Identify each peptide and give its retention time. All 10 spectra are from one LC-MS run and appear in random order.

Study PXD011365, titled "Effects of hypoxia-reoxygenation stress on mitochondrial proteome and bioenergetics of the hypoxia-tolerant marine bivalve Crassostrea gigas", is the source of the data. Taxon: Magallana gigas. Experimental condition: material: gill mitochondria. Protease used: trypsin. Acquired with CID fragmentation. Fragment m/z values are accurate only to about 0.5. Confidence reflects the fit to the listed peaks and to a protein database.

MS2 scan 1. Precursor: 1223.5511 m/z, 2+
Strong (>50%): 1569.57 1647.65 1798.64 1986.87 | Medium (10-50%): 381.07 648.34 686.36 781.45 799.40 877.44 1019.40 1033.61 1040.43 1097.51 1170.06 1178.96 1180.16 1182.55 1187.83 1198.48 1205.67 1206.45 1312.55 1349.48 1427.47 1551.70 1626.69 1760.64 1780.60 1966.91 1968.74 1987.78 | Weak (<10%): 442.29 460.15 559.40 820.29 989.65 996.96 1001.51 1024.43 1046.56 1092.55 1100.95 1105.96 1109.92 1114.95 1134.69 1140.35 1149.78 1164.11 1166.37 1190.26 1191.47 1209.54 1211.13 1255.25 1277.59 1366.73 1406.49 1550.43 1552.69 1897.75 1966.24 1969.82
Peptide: GVATMPEIGYDNTGYGGDPAVYQA (prob. 99%)
Fragment assignments:
381.07	y3 +YQA
648.34	y6 +PAV
820.29	y8 +GD
877.44	y9 +G
1040.43	y10 +Y
1097.51	y11 +G
1198.48	y12 +T
1312.55	y13 +N
1427.47	y14 +D
1647.65	y16 +GY
1760.64	y17 +I
1986.87	y19 +PE
460.15	b5
686.36	b7 +PE
799.40	b8 +I
1019.40	b10 +GY
1134.69	b11 +D
1349.48	b13 +NT
1406.49	b14 +G
1569.57	b15 +Y
1626.69	b16 +G
1798.64	b18 +GD
1966.91	b20 +PA
1968.74	y19-18
442.29	b5-18
781.45	b8-18
1001.51	b10-18
1551.70	b15-18
1780.60	b18-18
1969.82	y19-18 13C
1987.78	y19 13C
Recorded at 67.0 min

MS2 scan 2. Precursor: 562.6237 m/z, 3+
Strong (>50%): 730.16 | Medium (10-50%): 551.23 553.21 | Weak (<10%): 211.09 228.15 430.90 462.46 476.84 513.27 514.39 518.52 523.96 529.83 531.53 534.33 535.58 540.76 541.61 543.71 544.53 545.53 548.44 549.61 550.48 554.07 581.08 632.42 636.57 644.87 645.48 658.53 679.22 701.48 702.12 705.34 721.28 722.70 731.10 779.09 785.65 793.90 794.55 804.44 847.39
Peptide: VQGLQNEVADSDVRR (prob. 99%)
Fragment assignments:
581.08	y10^2
644.87	y11^2 +Q
701.48	y12^2 +L
730.16	y13^2 +G
529.83	y14^3 +Q
228.15	b2 +VQ
211.09	b2-17
Recorded at 32.5 min

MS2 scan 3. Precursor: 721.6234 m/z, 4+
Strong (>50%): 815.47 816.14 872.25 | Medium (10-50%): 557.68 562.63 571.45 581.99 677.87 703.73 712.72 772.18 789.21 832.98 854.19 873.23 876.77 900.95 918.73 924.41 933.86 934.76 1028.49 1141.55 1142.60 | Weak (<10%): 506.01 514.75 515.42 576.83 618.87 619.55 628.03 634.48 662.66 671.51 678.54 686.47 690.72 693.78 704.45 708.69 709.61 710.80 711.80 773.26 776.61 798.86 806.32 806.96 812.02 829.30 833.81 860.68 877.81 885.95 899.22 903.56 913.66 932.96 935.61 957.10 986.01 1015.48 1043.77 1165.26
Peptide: LASQRELDDLISTSSDVGKNVHELEK (prob. 99%)
Fragment assignments:
576.83	y10^2
634.48	y11^2 +D
677.87	y12^2 +S
772.18	y14^2 +TS
815.47	y15^2 +S
872.25	y16^2 +I
986.01	y18^2 +DL
1043.77	y19^2 +D
900.95	y24^3
924.41	y25^3 +A
1028.49	b9
1141.55	b10 +L
571.45	b10^2
628.03	b11^2 +I
671.51	b12^2 +S
710.80	b20^3
1142.60	b10 13C
Recorded at 64.8 min

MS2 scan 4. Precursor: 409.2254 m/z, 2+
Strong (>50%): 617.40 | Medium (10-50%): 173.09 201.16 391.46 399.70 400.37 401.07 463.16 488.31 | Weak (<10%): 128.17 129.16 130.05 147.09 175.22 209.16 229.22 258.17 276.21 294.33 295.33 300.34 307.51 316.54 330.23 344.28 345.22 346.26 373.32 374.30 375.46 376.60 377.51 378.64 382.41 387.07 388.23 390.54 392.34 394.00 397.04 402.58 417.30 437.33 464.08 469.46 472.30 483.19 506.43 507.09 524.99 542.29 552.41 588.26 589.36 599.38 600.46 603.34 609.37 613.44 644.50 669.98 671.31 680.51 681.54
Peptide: SIEAAAQK (prob. 98%)
Fragment assignments:
147.09	y1 +K
346.26	y3 +AQ
417.30	y4 +A
209.16	y4^2
488.31	y5 +A
617.40	y6 +E
201.16	b2 +SI
330.23	b3 +E
472.30	b5 +AA
671.31	b7 +AQ
129.16	y1-18
173.09	a2
400.37	parent-18^2
Recorded at 8.1 min

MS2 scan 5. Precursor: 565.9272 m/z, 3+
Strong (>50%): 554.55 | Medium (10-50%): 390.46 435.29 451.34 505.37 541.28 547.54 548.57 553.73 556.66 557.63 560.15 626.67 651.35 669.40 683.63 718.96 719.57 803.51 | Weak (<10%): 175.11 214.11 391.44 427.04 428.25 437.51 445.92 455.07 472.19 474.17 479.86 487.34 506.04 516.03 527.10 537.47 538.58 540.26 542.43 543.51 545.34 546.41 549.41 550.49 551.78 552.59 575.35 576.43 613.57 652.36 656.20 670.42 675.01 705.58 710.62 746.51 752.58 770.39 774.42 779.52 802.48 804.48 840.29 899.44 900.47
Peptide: QMANLETEKSEMER (prob. 99%)
Fragment assignments:
175.11	y1 +R
435.29	y3 +ME
651.35	y5 +SE
779.52	y6 +K
390.46	y6^2
505.37	y8^2 +TE
626.67	y10^2 +LE
683.63	y11^2 +N
718.96	y12^2 +A
540.26	b5-18
541.28	b5-17
669.40	b6-18
899.44	b8-18
560.15	parent-18^3
652.36	y5 13C
670.42	b6-18 13C
900.47	b8-18 13C
Recorded at 33.4 min

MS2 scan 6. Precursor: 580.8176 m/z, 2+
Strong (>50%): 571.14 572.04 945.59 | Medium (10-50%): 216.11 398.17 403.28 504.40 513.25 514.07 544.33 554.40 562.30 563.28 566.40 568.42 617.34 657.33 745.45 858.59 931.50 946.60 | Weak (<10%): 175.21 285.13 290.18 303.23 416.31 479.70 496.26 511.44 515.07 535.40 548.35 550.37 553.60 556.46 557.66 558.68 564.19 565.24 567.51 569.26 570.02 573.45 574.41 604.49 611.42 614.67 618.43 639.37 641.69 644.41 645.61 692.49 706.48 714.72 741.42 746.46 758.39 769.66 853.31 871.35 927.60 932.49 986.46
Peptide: SQSLQLTIDR (prob. 99%)
Fragment assignments:
175.21	y1 +R
290.18	y2 +D
403.28	y3 +I
504.40	y4 +T
617.34	y5 +L
745.45	y6 +Q
858.59	y7 +L
945.59	y8 +S
216.11	b2 +SQ
303.23	b3 +S
416.31	b4 +L
544.33	b5 +Q
657.33	b6 +L
758.39	b7 +T
986.46	b9 +ID
927.60	y8-18
285.13	b3-18
398.17	b4-18
639.37	b6-18
741.42	b7-17
572.04	parent-18^2
618.43	y5 13C
746.46	y6 13C
946.60	y8 13C
Recorded at 42.8 min

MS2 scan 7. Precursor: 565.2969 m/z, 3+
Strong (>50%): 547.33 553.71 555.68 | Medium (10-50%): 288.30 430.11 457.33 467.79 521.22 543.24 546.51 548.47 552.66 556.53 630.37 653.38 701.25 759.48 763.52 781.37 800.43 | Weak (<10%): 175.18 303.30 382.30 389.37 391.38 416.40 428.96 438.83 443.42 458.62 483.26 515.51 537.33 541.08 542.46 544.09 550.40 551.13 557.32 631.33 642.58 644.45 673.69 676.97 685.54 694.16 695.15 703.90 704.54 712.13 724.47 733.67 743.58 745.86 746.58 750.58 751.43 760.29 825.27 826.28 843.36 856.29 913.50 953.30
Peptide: DLKSDPSGLQTYTLR (prob. 99%)
Fragment assignments:
175.18	y1 +R
288.30	y2 +L
389.37	y3 +T
653.38	y5 +TY
781.37	y6 +Q
733.67	y13^2
800.43	b8
913.50	b9 +L
457.33	b9^2
703.90	b13^2
763.52	y6-18
521.22	b10^2 or y14-18^3
Recorded at 48.7 min

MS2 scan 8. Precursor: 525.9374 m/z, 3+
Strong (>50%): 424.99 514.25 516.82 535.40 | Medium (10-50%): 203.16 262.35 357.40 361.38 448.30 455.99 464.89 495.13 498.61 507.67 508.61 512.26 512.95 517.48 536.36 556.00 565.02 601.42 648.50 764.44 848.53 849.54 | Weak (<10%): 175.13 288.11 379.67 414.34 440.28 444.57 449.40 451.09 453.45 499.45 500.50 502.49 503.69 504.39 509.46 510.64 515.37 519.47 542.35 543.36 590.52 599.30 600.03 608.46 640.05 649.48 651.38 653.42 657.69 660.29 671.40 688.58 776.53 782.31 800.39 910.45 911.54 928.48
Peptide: EKGDIQEQLSSVSR (prob. 99%)
Fragment assignments:
262.35	y2 +SR
361.38	y3 +V
448.30	y4 +S
535.40	y5 +S
648.50	y6 +L
776.53	y7 +Q
453.45	y8^2 +E
517.48	y9^2 +Q
543.36	b5
671.40	b6 +Q
928.48	b8 +EQ
464.89	b8^2
608.46	b11^2 +LSS
653.42	b6-18
455.99	b8-18^2
556.00	b10-18^2
565.02	b10^2 or y10-18^2
449.40	y4 13C
536.36	y5 13C
649.48	y6 13C
Recorded at 39.5 min

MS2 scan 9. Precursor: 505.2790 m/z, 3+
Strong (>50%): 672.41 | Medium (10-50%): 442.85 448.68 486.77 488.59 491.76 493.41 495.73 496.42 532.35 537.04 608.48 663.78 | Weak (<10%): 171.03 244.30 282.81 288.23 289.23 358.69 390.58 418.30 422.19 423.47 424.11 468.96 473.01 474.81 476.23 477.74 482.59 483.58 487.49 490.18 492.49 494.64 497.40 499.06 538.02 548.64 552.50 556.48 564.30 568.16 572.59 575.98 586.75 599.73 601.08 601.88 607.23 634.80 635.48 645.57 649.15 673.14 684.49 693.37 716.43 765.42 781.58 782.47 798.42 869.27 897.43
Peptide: GLQEKLEALNEAAK (prob. 99%)
Fragment assignments:
418.30	y4
532.35	y5 +N
716.43	y7 +AL
423.47	y8^2 +E
608.48	y11^2 +EKL
672.41	y12^2 +Q
448.68	y12^3
171.03	b2 +GL
556.48	b5 +QEK
798.42	b7 +LE
491.76	b9^2 +AL
649.15	b12^2 +NEA
684.49	b13^2 +A
Recorded at 51.7 min

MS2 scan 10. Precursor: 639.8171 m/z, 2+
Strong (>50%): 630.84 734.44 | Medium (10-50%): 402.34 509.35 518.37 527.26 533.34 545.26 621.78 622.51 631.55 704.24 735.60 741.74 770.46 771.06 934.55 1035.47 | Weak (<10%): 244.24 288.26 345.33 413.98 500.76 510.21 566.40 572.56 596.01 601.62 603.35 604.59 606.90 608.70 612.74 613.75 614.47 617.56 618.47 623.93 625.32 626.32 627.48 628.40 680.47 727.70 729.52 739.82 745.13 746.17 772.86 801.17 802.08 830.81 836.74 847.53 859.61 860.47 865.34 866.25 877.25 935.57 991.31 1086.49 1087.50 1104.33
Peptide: GWTSLSNMNIR (prob. 99%)
Fragment assignments:
288.26	y2 +IR
402.34	y3 +N
533.34	y4 +M
734.44	y6 +SN
847.53	y7 +L
934.55	y8 +S
1035.47	y9 +T
518.37	y9^2
244.24	b2 +GW
345.33	b3 +T
545.26	b5 +SL
509.35	y9-18^2
527.26	b5-18
860.47	b8-17
1086.49	b10-18
1087.50	b10-17
630.84	parent-18^2
735.60	y6 13C
935.57	y8 13C
Recorded at 54.4 min